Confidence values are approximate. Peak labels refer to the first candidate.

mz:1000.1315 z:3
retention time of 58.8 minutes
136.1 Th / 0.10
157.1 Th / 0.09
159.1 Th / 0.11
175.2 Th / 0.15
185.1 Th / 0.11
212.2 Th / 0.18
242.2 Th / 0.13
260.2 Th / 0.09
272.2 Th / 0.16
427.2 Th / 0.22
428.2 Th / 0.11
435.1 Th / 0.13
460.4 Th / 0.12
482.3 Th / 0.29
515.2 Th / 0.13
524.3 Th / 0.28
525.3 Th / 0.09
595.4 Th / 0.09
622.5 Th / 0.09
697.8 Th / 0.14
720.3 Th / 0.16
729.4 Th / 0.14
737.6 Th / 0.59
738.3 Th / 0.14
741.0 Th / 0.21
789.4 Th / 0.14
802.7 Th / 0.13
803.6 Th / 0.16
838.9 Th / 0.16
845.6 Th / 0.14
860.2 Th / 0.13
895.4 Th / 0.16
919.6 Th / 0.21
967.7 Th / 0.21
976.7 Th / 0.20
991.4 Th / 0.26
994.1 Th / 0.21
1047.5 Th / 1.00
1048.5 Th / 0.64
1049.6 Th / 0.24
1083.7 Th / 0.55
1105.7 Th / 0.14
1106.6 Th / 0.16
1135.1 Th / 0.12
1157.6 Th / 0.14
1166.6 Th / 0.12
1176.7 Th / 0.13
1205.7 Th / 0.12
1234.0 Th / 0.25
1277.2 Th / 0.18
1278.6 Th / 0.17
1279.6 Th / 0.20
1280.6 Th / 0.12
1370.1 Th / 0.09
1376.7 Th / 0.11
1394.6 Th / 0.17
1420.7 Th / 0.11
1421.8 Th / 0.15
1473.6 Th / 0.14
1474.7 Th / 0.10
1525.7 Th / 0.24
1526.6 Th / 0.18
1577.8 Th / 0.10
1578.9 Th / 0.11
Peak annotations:
m/z 157.1: y1-H2O
m/z 175.2: y1
m/z 260.2: b3
m/z 435.1: y3
m/z 515.2: b5-H2O
m/z 524.3: y9++
m/z 697.8: b13++
m/z 737.6: y13++
m/z 860.2: b16-H2O++ or y15++
m/z 967.7: b18-H2O++
m/z 976.7: b18++
m/z 1047.5: y9
m/z 1048.5: y9 isotope
m/z 1166.6: b11
m/z 1234.0: y22++
m/z 1277.2: y23++
m/z 1279.6: b12
m/z 1280.6: b12 isotope
m/z 1370.1: y24++
m/z 1376.7: y12
m/z 1394.6: b13
m/z 1420.7: y25++
m/z 1473.6: y13
m/z 1474.7: y13 isotope
m/z 1525.7: b14
m/z 1526.6: b14 isotope
Suggested sequence: TGTWSPERGPPIDMPNSQPNSQSVEMR
Estimated probability: 90%
Alternatives: none in contention
Modifications: none; Intensity explained: 49%; Cleavages seen: 12 of 26; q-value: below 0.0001; Precursor neutral mass: 2997.373 Da; Stretches of unproven order: T1-G2, P6-P11, N16-Q18, P19-V24, E25-M26

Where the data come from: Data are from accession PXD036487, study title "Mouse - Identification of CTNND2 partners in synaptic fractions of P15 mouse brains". organism=Mus musculus. The study seeks binding partners of the synaptic protein CTNND2 (delta-catenin) in developing synapses. Synaptic membrane fractions from postnatal day 15 mouse brains were immunoprecipitated with an anti-CTNND2 antibody or control rabbit IgG, and the bound proteins were identified by LC-MS/MS. Brain subcellular fractionation gave CHAPS-solubilised synaptic membranes; co-IP used anti-CTNND2 or IgG cross-linked to protein G magnetic beads; on-bead trypsin/LysC digestion; C18 StageTip desalting; LC-MS/MS on an Orbitrap Fusion. The sample: strain: Swiss; material: brain synaptic membrane fraction; time: postnatal day 15. Digestion protease: trypsin. Spectra were recorded on Orbitrap Fusion using HCD fragmentation. MS2 resolution: low (0.5 m/z tolerance).